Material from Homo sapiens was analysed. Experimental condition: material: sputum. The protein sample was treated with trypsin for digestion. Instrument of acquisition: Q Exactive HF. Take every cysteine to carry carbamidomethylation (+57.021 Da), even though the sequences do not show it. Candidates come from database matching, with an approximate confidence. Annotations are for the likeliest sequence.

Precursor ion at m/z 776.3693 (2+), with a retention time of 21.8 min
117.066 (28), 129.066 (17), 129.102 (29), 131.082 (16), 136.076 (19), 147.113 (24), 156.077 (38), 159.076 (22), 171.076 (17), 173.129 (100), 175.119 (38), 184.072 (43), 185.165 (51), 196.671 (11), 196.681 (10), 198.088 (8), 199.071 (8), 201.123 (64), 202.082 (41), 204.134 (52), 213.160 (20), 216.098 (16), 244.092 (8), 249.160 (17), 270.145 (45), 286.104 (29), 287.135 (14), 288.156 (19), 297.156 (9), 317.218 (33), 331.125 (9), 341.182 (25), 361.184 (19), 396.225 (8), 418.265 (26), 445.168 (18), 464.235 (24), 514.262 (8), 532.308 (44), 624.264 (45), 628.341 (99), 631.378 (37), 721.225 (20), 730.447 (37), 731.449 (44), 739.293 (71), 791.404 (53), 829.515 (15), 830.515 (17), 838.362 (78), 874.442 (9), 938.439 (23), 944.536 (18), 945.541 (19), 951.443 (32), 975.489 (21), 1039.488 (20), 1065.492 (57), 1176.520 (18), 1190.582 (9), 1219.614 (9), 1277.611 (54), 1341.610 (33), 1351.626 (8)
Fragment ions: 147.113 (y1 +K); 464.235 (y4 +STE); 624.264 (y5 +C); 739.293 (y6 +D); 838.362 (y7 +V); 951.443 (y8 +L); 1065.492 (y9 +N); 1351.626 (y12 +SAQ); 201.123 (b2 +SL); 288.156 (b3 +S); 129.102 (y1-H2O); 1176.520 (y10-NH3); 270.145 (b3-H2O); 341.182 (b4-H2O); 173.129 (a2); 287.135 (SAQ internal)
First choice: SLSAQNLVDCSTEK
Certainty: 99%
Mods: only the fixed ones; Calculated monoisotopic mass: 1550.7246 Da; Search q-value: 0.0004; Protein: Cathepsin S (CTSS, P25774); Measured neutral mass: 1550.724 Da; Specificity: one end was not made by the enzyme